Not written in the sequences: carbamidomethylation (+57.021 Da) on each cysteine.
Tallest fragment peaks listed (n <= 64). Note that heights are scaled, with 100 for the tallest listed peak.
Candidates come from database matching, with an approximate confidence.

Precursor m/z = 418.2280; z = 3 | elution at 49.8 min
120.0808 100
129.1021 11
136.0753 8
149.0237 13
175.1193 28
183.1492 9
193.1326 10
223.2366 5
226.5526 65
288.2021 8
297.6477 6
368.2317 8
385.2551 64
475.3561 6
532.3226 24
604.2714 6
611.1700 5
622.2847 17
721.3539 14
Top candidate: DGGKTYVFPIR, very strong
Modified residues: none
Theoretical neutral mass: 1251.6612 Da
Precursor mass error: +0.8 ppm
Explained intensity: 70%
Bond coverage: 5 of 10
Residues the ladder does not order: D1-Y6
Fragment ions:
| m/z | ion |
|---|---|
| 120.08 | imm. F |
| 136.08 | imm. Y |
| 175.12 | y1 |
| 193.13 | y3 2+ |
| 288.20 | y2 |
| 368.23 | y3-NH3 |
| 385.26 | y3 |
| 532.32 | y4 |
| 604.27 | b6-H2O |
| 622.28 | b6 |
| 721.35 | b7 |

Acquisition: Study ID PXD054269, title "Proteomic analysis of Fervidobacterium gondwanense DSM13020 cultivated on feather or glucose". The sample was prepared from Fervidobacterium gondwanense DSM 13020. Conditions of this sample: strain: DSM 13020; genome: CP126501. The digesting enzyme was trypsin. Instrument: Orbitrap Exploris 480.